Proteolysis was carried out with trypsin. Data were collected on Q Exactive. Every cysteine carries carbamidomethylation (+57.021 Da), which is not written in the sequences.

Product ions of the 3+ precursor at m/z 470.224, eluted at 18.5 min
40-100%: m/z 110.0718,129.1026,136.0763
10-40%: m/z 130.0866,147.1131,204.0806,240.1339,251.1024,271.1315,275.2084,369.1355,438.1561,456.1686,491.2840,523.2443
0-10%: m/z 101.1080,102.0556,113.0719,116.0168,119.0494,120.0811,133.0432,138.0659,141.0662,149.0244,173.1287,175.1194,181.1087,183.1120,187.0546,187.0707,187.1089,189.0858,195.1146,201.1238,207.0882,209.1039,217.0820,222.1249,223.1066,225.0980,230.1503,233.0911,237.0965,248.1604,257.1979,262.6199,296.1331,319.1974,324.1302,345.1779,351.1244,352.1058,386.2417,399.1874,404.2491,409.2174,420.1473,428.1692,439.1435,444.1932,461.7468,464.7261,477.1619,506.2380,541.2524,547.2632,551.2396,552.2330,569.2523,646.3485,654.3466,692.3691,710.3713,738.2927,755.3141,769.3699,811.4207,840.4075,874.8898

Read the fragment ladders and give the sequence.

The precursor's neutral mass is 1407.650 Da, given m/z 470.224 and charge 3+.

Starting from water plus a proton (19.018), the y series reads from the C-terminus:
y1 147.1131: +128.0953 = K
y2 275.2084: +128.0953 = K
y3 404.2491: +129.0407 = E
y4 491.2840: +87.0349 = S
y5 654.3466: +163.0626 = Y
y6 769.3699: +115.0233 = D
y7 840.4075: +71.0376 = A
Last y -> MH+ (whole peptide): 568.25 = a gap of unknown composition

Beginning at a proton (1.007), read the b ions from the N-terminus:
b? 369.1355: +368.1282 = a gap of unknown composition
b? 456.1686: +87.0331 = S
b? 569.2523: +113.0837 = L/I
b? 755.3141: +186.0618 = a gap, perhaps W, or A + D, or E + G

That gives [368.1282 Da]SLADYSEKK; these steps do not settle the rest. Read L as L or I.

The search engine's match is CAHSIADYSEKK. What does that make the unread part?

C[Carbamidomethyl]AH weighs 368.127, for the gap of 368.1282.
The peptide's calculated mass is 1407.645 Da.

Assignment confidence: 0.99
What each peak is: 101.1080 = Imm-K; 102.0556 = Imm-E; 110.0718 = Imm-H; 129.1026 = y1-H2O; 130.0866 = y1-NH3; 133.0432 = a1; 136.0763 = Imm-Y; 147.1131 = y1; 173.1287 = internal-SI-CO; 181.1087 = internal-AH-CO; 183.1120 = internal-SI-H2O; 187.0707 = internal-AD; 189.0858 = internal-SE-CO; 201.1238 = internal-SI; 204.0806 = a2; 207.0882 = internal-HS-H2O; 209.1039 = internal-AH; 217.0820 = internal-SE; 223.1066 = internal-YS-CO; 225.0980 = internal-HS; 233.0911 = internal-YS-H2O; 251.1024 = internal-YS; 257.1979 = y2-H2O; 275.2084 = y2; 345.1779 = internal-SEK; 351.1244 = b3-H2O; 369.1355 = b3; 386.2417 = y3-H2O; 404.2491 = y3; 409.2174 = internal-AHSI; 428.1692 = a4; 438.1561 = b4-H2O; 456.1686 = b4; 491.2840 = y4; 541.2524 = a5; 551.2396 = b5-H2O; 569.2523 = b5; 654.3466 = y5; 755.3141 = b7; 769.3699 = y6; 840.4075 = y7